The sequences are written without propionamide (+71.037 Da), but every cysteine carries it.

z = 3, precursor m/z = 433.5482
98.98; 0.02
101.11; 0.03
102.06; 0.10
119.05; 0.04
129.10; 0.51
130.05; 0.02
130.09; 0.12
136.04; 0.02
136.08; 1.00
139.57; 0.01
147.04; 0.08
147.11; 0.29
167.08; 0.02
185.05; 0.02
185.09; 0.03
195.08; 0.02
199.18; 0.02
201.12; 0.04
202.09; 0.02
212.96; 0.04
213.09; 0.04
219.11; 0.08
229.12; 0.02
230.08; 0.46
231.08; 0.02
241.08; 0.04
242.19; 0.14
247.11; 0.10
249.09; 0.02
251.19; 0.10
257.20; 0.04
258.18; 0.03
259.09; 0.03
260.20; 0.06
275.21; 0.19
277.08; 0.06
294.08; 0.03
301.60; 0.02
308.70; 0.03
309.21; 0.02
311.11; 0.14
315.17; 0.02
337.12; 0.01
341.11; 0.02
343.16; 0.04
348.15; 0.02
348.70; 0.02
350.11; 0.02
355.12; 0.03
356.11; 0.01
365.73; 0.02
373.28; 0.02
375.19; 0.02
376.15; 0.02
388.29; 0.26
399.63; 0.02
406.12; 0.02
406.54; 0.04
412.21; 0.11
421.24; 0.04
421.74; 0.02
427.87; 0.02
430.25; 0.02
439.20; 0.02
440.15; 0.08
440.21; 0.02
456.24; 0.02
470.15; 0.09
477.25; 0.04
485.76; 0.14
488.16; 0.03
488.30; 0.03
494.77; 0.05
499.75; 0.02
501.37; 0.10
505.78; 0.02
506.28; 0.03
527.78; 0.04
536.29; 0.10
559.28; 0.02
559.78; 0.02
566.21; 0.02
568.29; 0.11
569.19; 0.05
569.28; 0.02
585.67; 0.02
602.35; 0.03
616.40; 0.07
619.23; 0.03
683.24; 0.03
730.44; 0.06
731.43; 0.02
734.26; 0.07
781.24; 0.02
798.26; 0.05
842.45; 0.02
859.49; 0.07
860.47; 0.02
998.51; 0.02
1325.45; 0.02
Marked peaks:
y1 147.11
y2 275.21
y3 388.29
y4 501.37
y4^2 251.19
y5 616.40
y5^2 308.70
y6 730.44
y6^2 365.73
y7 859.49
y7^2 430.25
y8^2 494.77
y9^2 568.29
b2 311.11
b3 440.15
b4 569.19
b5 683.24
b6 798.26
y1-H2O 129.10
y1-NH3 130.09
y2-H2O 257.20
y2-NH3 258.18
y7-H2O^2 421.24
y7-NH3^2 421.74
y8-H2O^2 485.76
y9-CH4SO^2 536.29
y9-H2O^2 559.28
b2-CH4SO 247.11
b3-CH4SO 376.15
b5-CH4SO 619.23
b6-CH4SO 734.26
b6-NH3 781.24
precursor-CH4SO^3 412.21
precursor-NH3^3 427.87
internal DL-CO 201.12
internal DL 229.12
internal EE-H2O 241.08
internal LK 242.19
internal M(ox)E-CO 249.09
internal EE 259.09
internal M(ox)E 277.08
internal NDL 343.16
internal M(ox)EE 406.12
internal NDLL 456.24
internal EEND 488.16
imm. K 101.11
imm. E 102.06
imm. Y 136.08
y9-H2O^2+i 559.78
Proposed sequence: YM(ox)EENDLLKK
Estimated probability: 0.99
Alternatives: n/a
Theoretical neutral mass: 1297.6224 Da; Matched intensity: 72%; Bond coverage: 9 of 9; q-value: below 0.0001; Protein: B-cell receptor-associated protein (BCAP31, Q5E9F1); Residues the ladder does not order: none

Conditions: The sample is from Bos taurus. Experimental condition: strain: German Holstein; material: kidney cortex and medulla; medium: total mixed ration, 15% crude protein. The enzyme used for digestion was trypsin. The mass spectrometer used for acquisition was Q Exactive HF.